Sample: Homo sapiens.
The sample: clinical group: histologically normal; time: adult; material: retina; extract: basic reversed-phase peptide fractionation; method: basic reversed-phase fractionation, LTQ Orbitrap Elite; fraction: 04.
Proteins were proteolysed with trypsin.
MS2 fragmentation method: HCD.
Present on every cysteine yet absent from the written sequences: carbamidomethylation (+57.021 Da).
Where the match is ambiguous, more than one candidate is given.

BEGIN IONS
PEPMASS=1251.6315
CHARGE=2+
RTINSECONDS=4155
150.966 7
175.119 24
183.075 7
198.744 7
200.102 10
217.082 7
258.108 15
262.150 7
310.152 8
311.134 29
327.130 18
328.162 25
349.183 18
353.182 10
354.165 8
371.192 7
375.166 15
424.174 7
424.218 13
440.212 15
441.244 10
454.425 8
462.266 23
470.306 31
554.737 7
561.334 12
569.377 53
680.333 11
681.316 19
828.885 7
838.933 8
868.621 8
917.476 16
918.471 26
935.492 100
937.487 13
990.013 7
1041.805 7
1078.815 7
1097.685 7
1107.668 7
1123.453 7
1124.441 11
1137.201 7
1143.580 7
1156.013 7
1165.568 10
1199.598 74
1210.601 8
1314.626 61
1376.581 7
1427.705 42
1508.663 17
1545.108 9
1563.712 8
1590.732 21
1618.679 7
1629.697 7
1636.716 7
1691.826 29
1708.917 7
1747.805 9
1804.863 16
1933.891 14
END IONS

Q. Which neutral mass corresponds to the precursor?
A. A neutral mass of 2501.248 Da follows from (m/z − 1.00728) × 2.

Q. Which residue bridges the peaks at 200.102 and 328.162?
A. Between the peaks lies a gap of 128.060, matching glutamine (Q), for which the residue mass is 128.059.

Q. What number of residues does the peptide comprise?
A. Residue count: 23.

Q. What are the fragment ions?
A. 175.119 (y1); 183.075 (b2-NH3); 200.102 (b2); 217.082 (int SE); 258.108 (int QE); 310.152 (b3-H2O); 311.134 (b3-NH3); 328.162 (b3); 353.182 (int LQE-H2O); 371.192 (int LQE); 424.218 (b4-NH3); 441.244 (b4); 470.306 (y4); 569.377 (y5); 680.333 (b6-H2O); 681.316 (b6-NH3); 1143.580 (y21-NH3^2); 1199.598 (y12); 1314.626 (y13); 1427.705 (y14); 1691.826 (y16); 1747.805 (b16); 1933.891 (b18)

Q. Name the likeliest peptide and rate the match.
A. QAQLQELTYLN(deam)GGSENADVPVVR (99%)

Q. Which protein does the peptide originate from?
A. KH domain-containing, RNA-binding, signal transduction-associated protein 3 (KHDRBS3, O75525), residues 165 to 187.

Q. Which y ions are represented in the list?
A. y1, y4, y5, y12, y13, y14 and y16.

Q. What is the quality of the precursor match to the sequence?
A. We calculate m/z 1251.6272, so the error is +3.5 ppm.